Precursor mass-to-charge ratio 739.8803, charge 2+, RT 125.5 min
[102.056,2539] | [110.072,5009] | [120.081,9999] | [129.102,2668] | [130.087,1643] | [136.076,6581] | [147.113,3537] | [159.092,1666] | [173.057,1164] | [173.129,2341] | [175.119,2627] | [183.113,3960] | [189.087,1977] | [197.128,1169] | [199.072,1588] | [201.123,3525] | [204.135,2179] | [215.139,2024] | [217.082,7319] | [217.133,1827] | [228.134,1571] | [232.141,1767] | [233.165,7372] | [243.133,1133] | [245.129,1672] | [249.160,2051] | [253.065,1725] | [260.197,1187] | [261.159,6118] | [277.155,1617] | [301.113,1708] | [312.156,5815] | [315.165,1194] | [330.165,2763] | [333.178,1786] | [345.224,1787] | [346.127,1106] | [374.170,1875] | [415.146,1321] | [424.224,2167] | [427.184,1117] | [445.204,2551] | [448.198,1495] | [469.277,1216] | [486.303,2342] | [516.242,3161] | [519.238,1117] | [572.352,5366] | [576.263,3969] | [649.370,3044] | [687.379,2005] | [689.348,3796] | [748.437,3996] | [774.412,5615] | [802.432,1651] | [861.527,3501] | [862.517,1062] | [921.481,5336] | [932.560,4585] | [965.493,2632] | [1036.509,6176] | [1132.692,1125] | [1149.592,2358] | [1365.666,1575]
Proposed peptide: ISELDFSDGAVLGR
Chance of being right: 0.99
Formula: C64H103N17O23
Mass error: +3.2 ppm
Matched intensity: 37%
Backbone bonds with an ion: 11 of 13
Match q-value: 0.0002
From protein: ASC-1 (trip-4, G5EDK1)
Residues: 345-358
Peaks accounted for:
immonium F 120.081
y10 1036.509
b3-18 312.156
y8 774.412
y6 572.352
y9 921.481
b2-18 183.113
b2 201.123
b3 330.165
y1 175.119
immonium E 102.056
y11 1149.592
a2 173.129
y7 687.379
y3 345.224
y2 232.141
y13 1365.666
GAV internal 228.134

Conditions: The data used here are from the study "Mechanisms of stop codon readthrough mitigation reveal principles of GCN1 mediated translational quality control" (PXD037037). The study covers Caenorhabditis elegans and Homo sapiens. For digestion, trypsin was used. Which instrument and fragmentation? Q Exactive HF and HCD.